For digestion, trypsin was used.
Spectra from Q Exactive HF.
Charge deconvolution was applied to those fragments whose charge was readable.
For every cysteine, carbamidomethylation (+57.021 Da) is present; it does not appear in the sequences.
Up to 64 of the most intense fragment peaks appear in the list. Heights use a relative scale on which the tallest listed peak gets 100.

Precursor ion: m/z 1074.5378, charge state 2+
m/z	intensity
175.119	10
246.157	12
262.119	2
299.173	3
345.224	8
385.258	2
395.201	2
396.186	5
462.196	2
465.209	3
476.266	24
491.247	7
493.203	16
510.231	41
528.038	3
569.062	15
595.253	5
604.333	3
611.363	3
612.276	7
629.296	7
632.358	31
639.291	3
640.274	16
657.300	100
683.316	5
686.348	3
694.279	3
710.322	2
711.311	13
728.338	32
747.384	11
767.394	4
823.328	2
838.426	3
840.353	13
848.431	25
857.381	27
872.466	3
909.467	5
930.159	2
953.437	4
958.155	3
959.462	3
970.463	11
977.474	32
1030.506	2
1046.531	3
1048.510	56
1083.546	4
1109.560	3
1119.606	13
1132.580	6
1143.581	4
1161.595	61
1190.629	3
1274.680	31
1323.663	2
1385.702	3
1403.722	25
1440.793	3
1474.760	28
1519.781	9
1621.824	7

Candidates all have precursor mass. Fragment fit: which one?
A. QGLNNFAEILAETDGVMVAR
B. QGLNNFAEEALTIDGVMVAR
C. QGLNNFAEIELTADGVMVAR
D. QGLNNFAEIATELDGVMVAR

Best fit: A
The b and y ion matches total 15 for A, 11 for B, 12 for C and 12 for D.

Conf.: very strong
Peaks accounted for: y1 175.119, y2 246.157, int NF 262.119, b3 299.173, y3 345.224, b4-H2O 395.201, b4-NH3 396.186, int NFAE 462.196, y4 476.266, b5-NH3 510.231, y6 632.358, b6-NH3 657.300, b7-NH3 728.338, y7 747.384, y8 848.431, b8-NH3 857.381, y9-H2O 959.462, b9-NH3 970.463, y9 977.474, y10-H2O 1030.506, y10 1048.510, b10-NH3 1083.546, y11-H2O 1143.581, y11 1161.595, y12 1274.680, y13-H2O 1385.702, y13 1403.722, y14 1474.760, y15 1621.824